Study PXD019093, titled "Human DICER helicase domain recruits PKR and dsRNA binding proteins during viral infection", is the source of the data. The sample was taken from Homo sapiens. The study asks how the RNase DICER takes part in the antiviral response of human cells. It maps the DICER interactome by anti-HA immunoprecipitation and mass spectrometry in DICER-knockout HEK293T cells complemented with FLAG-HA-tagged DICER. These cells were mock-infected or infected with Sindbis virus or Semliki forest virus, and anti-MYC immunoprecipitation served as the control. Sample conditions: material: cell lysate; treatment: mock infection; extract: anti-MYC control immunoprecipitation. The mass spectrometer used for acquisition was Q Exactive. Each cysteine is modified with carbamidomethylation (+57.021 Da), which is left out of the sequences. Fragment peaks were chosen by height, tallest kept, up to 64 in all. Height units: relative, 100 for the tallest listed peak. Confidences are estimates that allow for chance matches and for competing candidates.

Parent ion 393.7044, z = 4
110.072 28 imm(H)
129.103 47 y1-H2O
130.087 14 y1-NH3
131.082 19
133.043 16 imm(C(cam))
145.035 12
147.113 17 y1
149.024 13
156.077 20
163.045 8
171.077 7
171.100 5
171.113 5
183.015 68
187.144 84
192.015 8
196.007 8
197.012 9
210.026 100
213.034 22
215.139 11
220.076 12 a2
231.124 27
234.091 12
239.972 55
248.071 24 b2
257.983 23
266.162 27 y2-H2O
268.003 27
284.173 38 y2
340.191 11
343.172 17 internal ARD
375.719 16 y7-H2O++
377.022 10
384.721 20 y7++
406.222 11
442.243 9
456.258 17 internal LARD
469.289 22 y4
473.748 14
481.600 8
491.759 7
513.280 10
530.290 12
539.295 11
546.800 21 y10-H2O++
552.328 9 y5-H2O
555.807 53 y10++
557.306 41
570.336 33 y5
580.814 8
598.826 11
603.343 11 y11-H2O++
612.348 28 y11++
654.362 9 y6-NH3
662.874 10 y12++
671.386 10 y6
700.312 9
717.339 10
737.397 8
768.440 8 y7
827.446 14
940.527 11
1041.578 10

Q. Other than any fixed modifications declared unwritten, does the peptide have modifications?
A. No, none.

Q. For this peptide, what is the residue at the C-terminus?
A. Lysine (K)

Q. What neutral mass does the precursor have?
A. Mass (neutral) 1570.788 Da, computed as (m/z − 1.00728) × 4.

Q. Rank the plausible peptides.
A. SCTLARDPTTGKHK, probability 0.99

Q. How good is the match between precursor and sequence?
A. With a calculated m/z of 393.7044, the error comes to -0.1 ppm.

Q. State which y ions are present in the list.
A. y1, y2, y4, y5, y6, y7, y10, y11 and y12.